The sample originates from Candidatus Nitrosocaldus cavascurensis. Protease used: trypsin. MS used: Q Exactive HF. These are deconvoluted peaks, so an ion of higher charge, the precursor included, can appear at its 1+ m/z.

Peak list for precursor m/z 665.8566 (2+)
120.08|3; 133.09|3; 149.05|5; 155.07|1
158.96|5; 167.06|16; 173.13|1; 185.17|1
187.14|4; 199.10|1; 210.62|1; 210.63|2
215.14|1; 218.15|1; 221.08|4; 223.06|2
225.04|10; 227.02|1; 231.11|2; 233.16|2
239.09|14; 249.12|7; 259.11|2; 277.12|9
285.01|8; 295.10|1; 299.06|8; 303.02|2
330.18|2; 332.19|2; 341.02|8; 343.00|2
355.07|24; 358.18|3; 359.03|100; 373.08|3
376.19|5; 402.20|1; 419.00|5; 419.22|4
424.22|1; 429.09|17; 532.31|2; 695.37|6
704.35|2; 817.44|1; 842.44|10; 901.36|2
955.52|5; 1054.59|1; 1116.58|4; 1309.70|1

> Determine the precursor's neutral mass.
A neutral mass of 1329.699 Da follows from (m/z − 1.00728) × 2.

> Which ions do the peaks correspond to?
y2 218.15 | y3 332.19 | y4 419.22 | y5 532.31 | y6 695.37 | y7 842.44 | y8 955.52 | y9 1054.59 | b2 277.12 | b3 376.19 | y4-NH3 402.20 | b2-H2O 259.11 | b3-H2O 358.18 | a2 249.12 | immonium F 120.08

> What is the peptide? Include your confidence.
EFVLFYLSNAK (high, 99%)

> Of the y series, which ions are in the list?
y2, y3, y4, y5, y6, y7, y8 and y9.

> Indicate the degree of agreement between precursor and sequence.
Expected m/z 665.8557; deviation +1.3 ppm.

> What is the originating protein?
ABC-type phosphate transport system, periplasmic component (sphX, A0A2K5ATA2), residues 306 to 316.